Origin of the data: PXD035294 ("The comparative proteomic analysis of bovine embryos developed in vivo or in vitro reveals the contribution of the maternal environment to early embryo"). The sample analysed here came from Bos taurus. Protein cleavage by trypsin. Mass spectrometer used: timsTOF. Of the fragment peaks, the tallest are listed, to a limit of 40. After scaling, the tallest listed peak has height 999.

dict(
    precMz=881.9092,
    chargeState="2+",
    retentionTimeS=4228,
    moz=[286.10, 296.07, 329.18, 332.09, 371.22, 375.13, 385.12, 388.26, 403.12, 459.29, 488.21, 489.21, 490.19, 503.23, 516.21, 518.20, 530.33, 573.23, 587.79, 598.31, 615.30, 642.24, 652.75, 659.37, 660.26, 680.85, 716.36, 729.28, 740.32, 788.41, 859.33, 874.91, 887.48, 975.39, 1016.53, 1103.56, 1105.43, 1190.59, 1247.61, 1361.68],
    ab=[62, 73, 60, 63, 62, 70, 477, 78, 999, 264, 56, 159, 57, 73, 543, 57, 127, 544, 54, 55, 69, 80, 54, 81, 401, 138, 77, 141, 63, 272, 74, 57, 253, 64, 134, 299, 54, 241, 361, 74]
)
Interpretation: C[Pyro-carbamidomethyl]TSALGSSEVEEAAQLK - 0.70; else none of these - 0.30
Ions assigned:
mz,ion
403.12,b4
573.23,b6
516.21,b5
385.12,b4-H2O
660.26,b7
1247.61,y12
1103.56,y10
788.41,y7
459.29,y4
887.48,y8
1190.59,y11
729.28,b8-H2O
680.85,y13^2
1016.53,y9
530.33,y5
659.37,y6
642.24,b7-H2O
716.36,y14^2
375.13,a4
615.30,y12-H2O^2
975.39,b10
332.09,b3
329.18,internal SALG
488.21,a5